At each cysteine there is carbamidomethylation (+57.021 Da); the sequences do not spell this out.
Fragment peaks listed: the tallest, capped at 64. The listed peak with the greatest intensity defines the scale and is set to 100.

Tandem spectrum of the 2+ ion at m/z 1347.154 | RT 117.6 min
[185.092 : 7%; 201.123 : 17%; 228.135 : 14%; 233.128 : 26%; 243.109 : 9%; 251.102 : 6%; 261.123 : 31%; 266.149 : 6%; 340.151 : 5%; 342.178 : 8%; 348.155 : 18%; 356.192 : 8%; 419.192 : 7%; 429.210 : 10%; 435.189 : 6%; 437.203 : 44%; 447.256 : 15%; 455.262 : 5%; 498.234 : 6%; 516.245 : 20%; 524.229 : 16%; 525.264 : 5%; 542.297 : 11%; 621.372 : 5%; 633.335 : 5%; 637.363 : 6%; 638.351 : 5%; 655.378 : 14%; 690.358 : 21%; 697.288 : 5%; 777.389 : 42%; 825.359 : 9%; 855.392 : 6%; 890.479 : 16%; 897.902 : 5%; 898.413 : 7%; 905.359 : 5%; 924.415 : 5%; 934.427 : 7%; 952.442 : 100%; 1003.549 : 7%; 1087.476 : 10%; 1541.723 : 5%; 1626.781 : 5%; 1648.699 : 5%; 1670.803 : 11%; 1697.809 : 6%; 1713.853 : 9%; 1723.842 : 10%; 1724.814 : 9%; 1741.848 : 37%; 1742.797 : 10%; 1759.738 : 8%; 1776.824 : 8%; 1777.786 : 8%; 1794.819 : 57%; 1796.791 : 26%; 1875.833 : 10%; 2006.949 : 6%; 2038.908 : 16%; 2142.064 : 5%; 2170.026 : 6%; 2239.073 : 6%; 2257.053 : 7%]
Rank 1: TVVQNIYVQTNDHGTAPPAYSPYSA
Estimated confidence: fairly confident
Other candidates: none found
Mods: none; Theoretical neutral mass: 2692.2769 Da; Explained intensity: 65%; Bonds covered: 11 of 24; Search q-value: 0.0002; Species: Caenorhabditis elegans; Observed mass: 2692.293 Da; Order not shown by the fragments: T1-V2, V3-N5, V8-Q9, T10-T15, P18-Y20, Y23-A25
Ion assignments: 185.092 internal SP, 201.123 b2, 228.135 internal VQ, 233.128 internal PY-CO, 243.109 internal QN, 251.102 internal YS, 261.123 internal PY, 266.149 internal APP, 340.151 y3, 342.178 internal VQN, 348.155 internal YSP, 356.192 internal QNI, 419.192 y4-H2O, 429.210 internal PPAY, 435.189 internal SPYS, 437.203 y4, 455.262 internal VQNI, 516.245 internal PPAYS, 524.229 y5, 525.264 b5-NH3, 542.297 b5, 637.363 b6-H2O, 638.351 b6-NH3, 655.378 b6, 855.392 y8, 934.427 y9-H2O, 952.442 y9, 1648.699 y16, 1670.803 b15, 1713.853 a16, 1723.842 b16-H2O, 1724.814 b16-NH3, 1741.848 b16, 1759.738 y17-NH3, 1875.833 y18, 2038.908 y19, 2142.064 a20, 2170.026 b20, 2239.073 b21-H2O, 2257.053 b21

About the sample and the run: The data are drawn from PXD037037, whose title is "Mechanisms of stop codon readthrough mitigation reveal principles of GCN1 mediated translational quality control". The study's record names Caenorhabditis elegans and Homo sapiens. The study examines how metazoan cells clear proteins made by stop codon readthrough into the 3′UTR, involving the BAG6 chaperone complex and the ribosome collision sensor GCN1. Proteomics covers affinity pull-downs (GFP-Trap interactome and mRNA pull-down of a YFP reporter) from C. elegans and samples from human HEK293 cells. Cleavage enzyme: trypsin. Acquired on Q Exactive HF with HCD.